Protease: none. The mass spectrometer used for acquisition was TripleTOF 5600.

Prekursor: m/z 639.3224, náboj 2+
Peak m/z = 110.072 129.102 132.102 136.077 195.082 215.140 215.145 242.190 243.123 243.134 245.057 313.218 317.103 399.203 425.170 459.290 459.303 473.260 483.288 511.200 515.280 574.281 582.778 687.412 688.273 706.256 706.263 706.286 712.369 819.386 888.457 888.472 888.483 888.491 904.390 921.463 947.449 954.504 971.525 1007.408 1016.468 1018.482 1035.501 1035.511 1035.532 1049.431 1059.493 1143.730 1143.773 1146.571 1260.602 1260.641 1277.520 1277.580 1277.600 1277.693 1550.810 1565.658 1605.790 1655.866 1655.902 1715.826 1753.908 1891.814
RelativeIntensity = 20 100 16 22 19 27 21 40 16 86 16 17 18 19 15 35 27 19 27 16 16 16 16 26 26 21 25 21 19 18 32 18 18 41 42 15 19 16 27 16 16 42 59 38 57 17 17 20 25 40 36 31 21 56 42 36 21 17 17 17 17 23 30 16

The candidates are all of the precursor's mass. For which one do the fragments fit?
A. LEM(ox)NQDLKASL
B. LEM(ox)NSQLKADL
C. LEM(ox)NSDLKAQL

The answer is LEM(ox)NSDLKAQL, option C.

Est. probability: 99%
Identified fragments: 132.102 (y(1)+) | 215.140 (a(2)+) | 243.134 (b(2)+) | 459.290 (y(4)+) | 582.778 (y(10)++) | 687.412 (y(6)+) | 688.273 (b(6)-H2O+) | 706.263 (b(6)+) | 888.483 (y(8)+) | 947.449 (b(8)+) | 1018.482 (b(9)+) | 1035.511 (y(9)+)